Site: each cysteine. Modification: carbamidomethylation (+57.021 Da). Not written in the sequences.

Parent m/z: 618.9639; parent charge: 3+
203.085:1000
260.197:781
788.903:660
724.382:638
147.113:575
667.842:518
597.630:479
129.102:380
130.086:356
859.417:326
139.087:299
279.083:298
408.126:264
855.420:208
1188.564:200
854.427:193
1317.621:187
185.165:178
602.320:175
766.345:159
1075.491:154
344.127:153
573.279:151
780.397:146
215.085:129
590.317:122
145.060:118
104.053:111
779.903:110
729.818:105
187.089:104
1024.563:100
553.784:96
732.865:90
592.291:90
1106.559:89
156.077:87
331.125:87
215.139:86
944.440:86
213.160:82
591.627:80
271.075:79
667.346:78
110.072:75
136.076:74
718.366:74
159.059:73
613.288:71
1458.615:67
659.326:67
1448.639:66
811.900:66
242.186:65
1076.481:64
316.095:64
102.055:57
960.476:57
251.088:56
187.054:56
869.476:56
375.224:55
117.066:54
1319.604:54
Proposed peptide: M(ox)MEIMTREVQTNDLK (0.90); or MM(ox)EIMTREVQTNDLK (0.10)
Mods: oxidation on M1 | Chemical formula: C75H131N21O27S3 | Precursor error: +0.7 ppm | Bond coverage: 10 of 14 | Source protein: Small ribosomal subunit protein eS1 (RPS3A, P61247) | Taxon: Homo sapiens
Peak assignments for the leading candidate: y2+ 260.197; y13++ 788.903; y12++ 724.382; y1+ 147.113; y11++ 667.842; parent-CH4SO+++ 597.630; y1-H2O+ 129.102; y1-NH3+ 130.086; b2+ 279.083; b3+ 408.126; y14++ 854.427; y10++ 602.320; b3-CH4SO+ 344.127; y13-NH3++ 780.397; b2-CH4SO+ 215.085; y5+ 590.317; M immonium 104.053; y13-H2O++ 779.903; internal TND 331.125; y6+ 718.366; parent-NH3+++ 613.288; y11-NH3++ 659.326; y2-H2O+ 242.186; E immonium 102.055; a2+ 251.088; y3+ 375.224

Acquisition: The biological material was derived from Homo sapiens. Experimental condition: method: Q Exactive, LC-MS/MS. Digestion protease: trypsin. Fragmentation type: HCD.